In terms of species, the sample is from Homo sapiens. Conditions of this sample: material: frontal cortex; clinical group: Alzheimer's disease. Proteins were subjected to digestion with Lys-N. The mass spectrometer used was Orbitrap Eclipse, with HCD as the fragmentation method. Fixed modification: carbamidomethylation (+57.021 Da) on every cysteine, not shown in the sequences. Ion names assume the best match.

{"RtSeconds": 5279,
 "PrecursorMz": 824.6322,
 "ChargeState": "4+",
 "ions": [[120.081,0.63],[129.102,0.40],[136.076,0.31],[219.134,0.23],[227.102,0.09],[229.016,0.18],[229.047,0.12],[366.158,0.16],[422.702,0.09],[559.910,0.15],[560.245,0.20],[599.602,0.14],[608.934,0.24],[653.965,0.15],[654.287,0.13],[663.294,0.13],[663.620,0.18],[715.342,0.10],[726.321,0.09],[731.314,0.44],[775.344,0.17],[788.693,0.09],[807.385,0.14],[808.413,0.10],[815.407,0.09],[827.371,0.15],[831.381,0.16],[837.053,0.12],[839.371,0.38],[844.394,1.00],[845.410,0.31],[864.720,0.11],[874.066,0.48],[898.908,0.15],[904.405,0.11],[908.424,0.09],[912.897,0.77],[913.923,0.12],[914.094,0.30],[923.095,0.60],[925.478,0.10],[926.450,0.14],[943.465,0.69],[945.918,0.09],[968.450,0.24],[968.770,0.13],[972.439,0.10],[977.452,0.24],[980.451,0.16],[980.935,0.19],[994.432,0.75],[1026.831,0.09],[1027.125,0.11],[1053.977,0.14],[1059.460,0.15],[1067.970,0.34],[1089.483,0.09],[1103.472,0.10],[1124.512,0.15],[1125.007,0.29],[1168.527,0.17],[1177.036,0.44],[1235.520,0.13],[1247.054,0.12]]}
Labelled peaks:
m/z 219.134: y2+ +LS
m/z 1177.036: y19++
m/z 731.314: b6+
m/z 366.158: b6++
m/z 844.394: b7+ +L
m/z 422.702: b7++
m/z 943.465: b8+ +V
m/z 788.693: b20+++
m/z 831.381: b21+++ +Q
m/z 874.066: b22+++ +Q
m/z 923.095: b23+++ +F
m/z 977.452: b24+++ +Y
m/z 1168.527: y19-NH3++
m/z 827.371: b7-NH3+
m/z 227.102: int(PE)
m/z 120.081: imm. F
m/z 136.076: imm. Y
Assignment: KCQQEGLVPEGGVEEERDHWQQFYFLS
Reliability: 0.90
PTMs: only the fixed ones; Formula: C146H211N39O47S; Calculated monoisotopic mass: 3294.5040 Da; Mass error: -1.3 ppm; Matched intensity: 41%; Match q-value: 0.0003; Protein: F-box only protein 2 (FBXO2, Q9UK22); Location: 91-117; Organism: Homo sapiens; Stretches of unproven order: K1-G6, P9-W20, L26-S27